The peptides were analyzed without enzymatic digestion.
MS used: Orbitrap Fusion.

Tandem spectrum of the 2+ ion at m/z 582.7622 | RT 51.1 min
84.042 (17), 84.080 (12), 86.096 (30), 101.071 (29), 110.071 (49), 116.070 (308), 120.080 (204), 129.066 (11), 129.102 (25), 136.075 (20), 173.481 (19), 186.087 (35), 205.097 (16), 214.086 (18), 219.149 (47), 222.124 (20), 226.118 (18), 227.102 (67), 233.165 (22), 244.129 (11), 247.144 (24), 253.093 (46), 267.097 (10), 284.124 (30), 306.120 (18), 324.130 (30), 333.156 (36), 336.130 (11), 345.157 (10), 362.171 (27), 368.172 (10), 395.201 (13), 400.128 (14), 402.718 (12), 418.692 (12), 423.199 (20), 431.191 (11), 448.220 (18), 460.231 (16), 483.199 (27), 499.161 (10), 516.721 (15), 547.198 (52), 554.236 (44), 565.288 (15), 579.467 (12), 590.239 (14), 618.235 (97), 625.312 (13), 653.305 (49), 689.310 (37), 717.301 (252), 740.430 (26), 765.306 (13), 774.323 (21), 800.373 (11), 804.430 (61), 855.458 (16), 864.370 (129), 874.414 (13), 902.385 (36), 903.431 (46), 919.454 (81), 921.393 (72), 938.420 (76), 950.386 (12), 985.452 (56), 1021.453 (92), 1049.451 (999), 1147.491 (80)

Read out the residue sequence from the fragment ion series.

The precursor ion (m/z 582.7622, charge 2+) has a neutral mass of 1163.510 Da.

The y series is read from the C-terminus and starts from water plus a proton (19.018):
y1 116.070: +97.052 = P
y2 244.129: +128.059 = Q
y4 448.220: +204.091 = a gap, perhaps F + G
How far from the last y ion to MH+? 716.30 = a gap that this step does not resolve

For the b series, read from the N-terminus and start from a proton (1.007):
b? 547.198: +546.191 = a gap that this step does not resolve
b? 618.235: +71.037 = A
b? 717.301: +99.066 = V
b? 864.370: +147.069 = F
b? 921.393: +57.023 = G
b? 1049.451: +128.058 = Q
Final b -> MH+ less water: 97.06 = P

These steps get as far as (546.191 Da)AVFGQP, leaving the gaps open.

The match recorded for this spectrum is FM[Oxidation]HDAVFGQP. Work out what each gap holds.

The gap of 546.191 is FM[Oxidation]HD, calculated 546.190.
The peptide's calculated mass is 1163.507 Da.

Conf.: 0.99
Peak labels: 116.070: y1+, 244.129: y2+, 448.220: y4+, 547.198: b4+, 618.235: b5+, 717.301: b6+, 864.370: b7+, 921.393: b8+, 1049.451: b9+, 226.118: y2-H2O+, 227.102: y2-NH3+, 284.124: y3-NH3+, 431.191: y4-NH3+, 368.172: b3-CH4SO+, 483.199: b4-CH4SO+, 554.236: b5-CH4SO+, 653.305: b6-CH4SO+, 800.373: b7-CH4SO+, 985.452: b9-CH4SO+, 516.721: b9-NH3++, 590.239: a5+, 689.310: a6+, 1021.453: a9+, 186.087: GQ internal, 205.097: FG internal, 219.149: VF-CO internal, 247.144: VF internal, 253.093: HD internal, 324.130: HDA internal, 333.156: FGQ internal, 400.128: M[Oxidation]HD internal, 423.199: HDAV internal, 101.071: immonium Q, 110.071: immonium H, 120.080: immonium F